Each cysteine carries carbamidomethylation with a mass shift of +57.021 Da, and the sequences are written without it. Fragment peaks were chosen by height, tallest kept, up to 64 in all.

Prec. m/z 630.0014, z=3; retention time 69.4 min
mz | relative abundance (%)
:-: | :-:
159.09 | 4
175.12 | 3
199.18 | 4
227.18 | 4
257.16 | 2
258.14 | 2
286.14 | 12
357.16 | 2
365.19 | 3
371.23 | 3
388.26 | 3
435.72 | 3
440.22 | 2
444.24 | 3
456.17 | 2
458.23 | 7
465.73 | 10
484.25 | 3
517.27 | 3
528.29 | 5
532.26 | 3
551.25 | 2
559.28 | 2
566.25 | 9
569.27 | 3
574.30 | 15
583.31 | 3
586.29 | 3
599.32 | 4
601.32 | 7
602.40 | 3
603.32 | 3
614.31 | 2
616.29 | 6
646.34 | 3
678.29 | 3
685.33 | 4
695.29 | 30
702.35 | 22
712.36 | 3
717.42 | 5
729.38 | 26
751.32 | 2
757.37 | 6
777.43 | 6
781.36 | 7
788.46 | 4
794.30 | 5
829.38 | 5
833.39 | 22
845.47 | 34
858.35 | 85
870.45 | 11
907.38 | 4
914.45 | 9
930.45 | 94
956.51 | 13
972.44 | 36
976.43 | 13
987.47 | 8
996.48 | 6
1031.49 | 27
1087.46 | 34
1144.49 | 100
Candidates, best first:
1. IGHHGVQWQGADTLIQK, very likely
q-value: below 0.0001
Source protein: Sedoheptulose-1,7 bisphosphatase, putative (BN1205_061570, B9PW60)
Organism: Toxoplasma gondii
Neutral mass: 1886.982 Da
Interpreted peaks: 388.26 = y3+, 717.42 = y6+, 788.46 = y7+, 845.47 = y8+, 601.32 = b6+, 729.38 = b7+, 365.19 = b7++, 458.23 = b8++, 586.29 = b11++, 257.16 = y2-H2O+, 258.14 = y2-NH3+, 371.23 = y3-NH3+, 956.51 = y9-NH3+, 484.25 = b5-H2O+, 583.31 = b6-H2O+, 712.36 = b7-NH3+, 685.33 = b13-H2O++, 159.09 = immonium W

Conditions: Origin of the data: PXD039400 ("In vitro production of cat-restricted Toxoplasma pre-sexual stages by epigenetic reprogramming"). Organisms in this study: Homo sapiens and Toxoplasma gondii RH. Sample details: strain: RH AP2XII-1 mAID / AP2XI-2 mAID; material: infected human foreskin fibroblast cells; genotype: AP2XII-1 and AP2XI-2 conditional double knockdown (auxin-inducible degron); treatment: indole-3-acetic acid (AP2 depletion); time: 48 h; medium: DMEM with 10% fetal bovine serum. The proteins were cleaved with trypsin. Spectra were acquired on Q Exactive HF.